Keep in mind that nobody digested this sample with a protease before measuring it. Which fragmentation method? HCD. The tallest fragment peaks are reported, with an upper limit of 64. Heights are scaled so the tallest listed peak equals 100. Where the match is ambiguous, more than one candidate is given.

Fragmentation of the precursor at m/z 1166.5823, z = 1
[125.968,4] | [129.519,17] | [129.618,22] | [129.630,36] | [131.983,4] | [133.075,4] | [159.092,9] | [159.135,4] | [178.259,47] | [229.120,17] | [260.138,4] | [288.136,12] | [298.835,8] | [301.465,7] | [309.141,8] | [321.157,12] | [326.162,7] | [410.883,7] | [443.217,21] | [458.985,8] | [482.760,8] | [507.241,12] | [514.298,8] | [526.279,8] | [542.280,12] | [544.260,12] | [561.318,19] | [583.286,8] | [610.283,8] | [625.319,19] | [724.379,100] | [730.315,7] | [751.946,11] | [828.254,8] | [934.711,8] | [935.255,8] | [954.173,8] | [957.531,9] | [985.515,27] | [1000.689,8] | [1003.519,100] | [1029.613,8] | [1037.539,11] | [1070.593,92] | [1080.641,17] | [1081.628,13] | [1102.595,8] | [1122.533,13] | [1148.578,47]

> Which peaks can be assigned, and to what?
ion	m/z
y4	625.32
y5 +V	724.38
y8 +VVD	1037.54
b2 +EV	229.12
b4 +VD	443.22
b5 +V	542.28
b8 +TWR	985.52
parent-H2O	1148.58
imm. W	159.09

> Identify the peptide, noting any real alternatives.
EVVDVTWRY
Posterior probability: 0.99

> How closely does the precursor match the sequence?
Theoretical m/z 1166.5840; mass error -1.5 ppm.

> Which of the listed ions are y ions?
y4, y5 and y8.

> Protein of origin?
Peptide-N(4)-(N-acetyl-beta-glucosaminyl)asparagine amidase (NGLY1, Q96IV0), residues 383 to 391.